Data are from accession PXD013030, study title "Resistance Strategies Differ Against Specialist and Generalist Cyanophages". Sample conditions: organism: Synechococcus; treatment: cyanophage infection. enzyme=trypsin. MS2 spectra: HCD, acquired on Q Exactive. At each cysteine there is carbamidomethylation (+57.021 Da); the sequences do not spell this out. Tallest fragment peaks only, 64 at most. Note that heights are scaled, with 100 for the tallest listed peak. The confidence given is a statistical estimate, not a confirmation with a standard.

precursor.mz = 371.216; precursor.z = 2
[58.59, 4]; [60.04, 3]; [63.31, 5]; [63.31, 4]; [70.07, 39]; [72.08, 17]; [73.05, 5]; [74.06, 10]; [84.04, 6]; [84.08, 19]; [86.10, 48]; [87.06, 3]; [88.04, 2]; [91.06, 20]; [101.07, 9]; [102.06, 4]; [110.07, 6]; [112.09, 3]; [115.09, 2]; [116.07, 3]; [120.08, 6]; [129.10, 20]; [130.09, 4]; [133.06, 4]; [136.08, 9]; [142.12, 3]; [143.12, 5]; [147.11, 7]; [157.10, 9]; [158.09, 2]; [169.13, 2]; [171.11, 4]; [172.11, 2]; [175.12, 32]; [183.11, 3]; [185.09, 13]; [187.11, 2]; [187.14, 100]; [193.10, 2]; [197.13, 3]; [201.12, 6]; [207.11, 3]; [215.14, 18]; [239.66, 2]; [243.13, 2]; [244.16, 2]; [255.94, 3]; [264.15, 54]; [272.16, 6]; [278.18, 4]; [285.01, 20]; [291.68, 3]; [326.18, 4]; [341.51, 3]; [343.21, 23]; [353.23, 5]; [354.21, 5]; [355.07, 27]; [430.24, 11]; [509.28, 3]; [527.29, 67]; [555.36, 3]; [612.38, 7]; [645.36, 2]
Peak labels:
m/z 175.12: y1 +R
m/z 343.21: y3 +PA
m/z 430.24: y4 +S
m/z 527.29: y5 +P
m/z 264.15: y5(2+)
m/z 215.14: b2 +TI
m/z 158.09: y1-17
m/z 326.18: y3-17
m/z 207.11: y4-17(2+)
m/z 509.28: y5-18
m/z 197.13: b2-18
m/z 74.06: a1
m/z 187.14: a2
m/z 157.10: int PS-28
m/z 185.09: int PS
m/z 60.04: Imm-S
m/z 70.07: Imm-P
m/z 86.10: Imm-L/I
m/z 112.09: Imm-R-17
Suggested sequence: TIPSPAR
Est. probability: 0.90
Calculated mass: 740.4181 Da
Cleavages seen: 4 of 6
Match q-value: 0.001
Precursor neutral mass: 740.417 Da
Residues whose order the peaks leave open: T1-I2, P5-A6